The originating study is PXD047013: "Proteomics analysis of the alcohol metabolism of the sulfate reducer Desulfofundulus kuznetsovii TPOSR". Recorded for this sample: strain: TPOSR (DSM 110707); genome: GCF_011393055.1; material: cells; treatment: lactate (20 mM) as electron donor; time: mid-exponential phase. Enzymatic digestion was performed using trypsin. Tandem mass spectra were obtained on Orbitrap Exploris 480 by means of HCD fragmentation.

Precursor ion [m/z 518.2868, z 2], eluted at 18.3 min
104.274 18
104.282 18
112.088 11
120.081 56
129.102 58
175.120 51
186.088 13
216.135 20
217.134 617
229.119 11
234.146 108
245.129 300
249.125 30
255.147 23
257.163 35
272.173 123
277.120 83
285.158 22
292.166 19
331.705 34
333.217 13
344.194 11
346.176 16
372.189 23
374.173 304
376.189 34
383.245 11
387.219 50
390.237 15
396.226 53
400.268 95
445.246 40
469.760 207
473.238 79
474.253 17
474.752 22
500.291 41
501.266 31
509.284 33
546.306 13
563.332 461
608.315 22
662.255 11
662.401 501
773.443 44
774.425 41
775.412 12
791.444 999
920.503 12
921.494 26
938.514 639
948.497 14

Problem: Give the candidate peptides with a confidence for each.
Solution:
1. PFEVYKPR [almost certain, 99%]

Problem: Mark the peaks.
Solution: 112.088 R-NH3 immonium, 120.081 F immonium, 175.120 y1, 217.134 a2, 229.119 internal EV, 245.129 b2, 249.125 internal FE-CO, 255.147 y2-NH3, 272.173 y2, 277.120 internal FE, 292.166 internal YK, 331.705 y5++, 346.176 a3, 374.173 b3, 376.189 internal FEV, 383.245 y3-NH3, 387.219 y6-H2O++, 396.226 y6++, 400.268 y3, 445.246 a4, 469.760 y7++, 473.238 b4, 509.284 precursor-H2O++, 546.306 y4-NH3, 563.332 y4, 662.401 y5, 791.444 y6, 920.503 y7-H2O, 921.494 y7-NH3, 938.514 y7